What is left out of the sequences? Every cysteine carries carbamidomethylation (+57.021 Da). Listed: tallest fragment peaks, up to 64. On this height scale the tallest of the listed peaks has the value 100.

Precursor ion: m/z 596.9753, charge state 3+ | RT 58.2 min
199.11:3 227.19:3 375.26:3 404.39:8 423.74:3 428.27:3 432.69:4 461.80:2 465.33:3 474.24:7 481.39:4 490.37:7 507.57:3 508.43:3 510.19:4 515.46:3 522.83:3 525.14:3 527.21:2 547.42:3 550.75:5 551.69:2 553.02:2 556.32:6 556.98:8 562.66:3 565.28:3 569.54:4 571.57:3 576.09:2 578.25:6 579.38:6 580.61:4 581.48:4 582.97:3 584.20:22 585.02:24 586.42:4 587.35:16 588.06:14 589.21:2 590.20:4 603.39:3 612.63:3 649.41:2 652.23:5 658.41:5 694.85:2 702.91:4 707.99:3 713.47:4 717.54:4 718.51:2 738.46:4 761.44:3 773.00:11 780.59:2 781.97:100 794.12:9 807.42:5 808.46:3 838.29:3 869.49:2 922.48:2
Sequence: LISATVHEDGYEVSIR
P(correct): 99%
Close rivals: none
Intensity explained: 37%
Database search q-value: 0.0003
Order not fixed by the main ion series: S3-Y11, S14-R16
Ion assignments: y14++ at 781.97; b11-H2O++ at 585.02; y14-H2O++ at 773.00; y4 at 474.24; y3 at 375.26; b2 at 227.19; y5 at 603.39

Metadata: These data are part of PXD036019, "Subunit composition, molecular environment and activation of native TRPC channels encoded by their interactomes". The study's record names Mus musculus and Rattus norvegicus. Conditions of this sample: material: brain plasma membrane-enriched fraction; extract: solubilised in ComplexioLyte CL-91. Digestion was done with trypsin. Fragments were measured at unit resolution, so match them within 0.5 m/z.